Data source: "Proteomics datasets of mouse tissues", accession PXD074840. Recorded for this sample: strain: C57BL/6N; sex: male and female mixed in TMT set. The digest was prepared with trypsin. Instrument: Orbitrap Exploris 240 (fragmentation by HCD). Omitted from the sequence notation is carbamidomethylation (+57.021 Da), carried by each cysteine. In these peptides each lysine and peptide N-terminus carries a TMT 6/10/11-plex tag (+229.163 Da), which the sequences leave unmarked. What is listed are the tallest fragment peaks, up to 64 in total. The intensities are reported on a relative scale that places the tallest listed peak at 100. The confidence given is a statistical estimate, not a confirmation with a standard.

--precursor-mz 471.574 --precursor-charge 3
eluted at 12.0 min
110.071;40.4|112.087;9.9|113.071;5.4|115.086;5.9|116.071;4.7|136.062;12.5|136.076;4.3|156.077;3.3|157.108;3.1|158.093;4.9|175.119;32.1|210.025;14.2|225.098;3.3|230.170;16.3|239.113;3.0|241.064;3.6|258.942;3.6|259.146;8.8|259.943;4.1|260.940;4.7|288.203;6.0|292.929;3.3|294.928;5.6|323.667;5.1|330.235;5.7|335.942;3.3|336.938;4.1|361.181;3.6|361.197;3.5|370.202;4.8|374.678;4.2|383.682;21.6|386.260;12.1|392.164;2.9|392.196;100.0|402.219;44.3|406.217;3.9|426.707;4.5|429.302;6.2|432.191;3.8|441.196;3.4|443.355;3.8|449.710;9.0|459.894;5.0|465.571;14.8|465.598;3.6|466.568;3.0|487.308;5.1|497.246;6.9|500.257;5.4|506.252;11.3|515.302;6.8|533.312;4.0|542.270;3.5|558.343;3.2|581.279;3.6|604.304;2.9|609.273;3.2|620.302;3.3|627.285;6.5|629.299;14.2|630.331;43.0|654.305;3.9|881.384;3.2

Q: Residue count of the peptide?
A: The peptide has 10 residues.

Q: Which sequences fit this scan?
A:
1. GDIN(+0.98)HERGER (prob. 0.99)

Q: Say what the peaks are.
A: 392.196 y6(2+); 402.219 b2; 630.331 b4; 110.071 immonium H; 175.119 y1; 383.682 y6-NH3(2+); 230.170 tag ion; 465.571 p-H2O(3+); 629.299 y5-NH3; 506.252 y8(2+); 112.087 immonium R-NH3; 449.710 y7(2+); 259.146 y4(2+); 497.246 y8-H2O(2+); 515.302 b3; 500.257 y4-NH3; 487.308 a3; 323.667 y5(2+); 158.093 y1-NH3; 361.181 y3; 441.196 y7-NH3(2+); 881.384 y7-NH3; 157.108 y1-H2O

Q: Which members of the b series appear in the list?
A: b2, b3 and b4.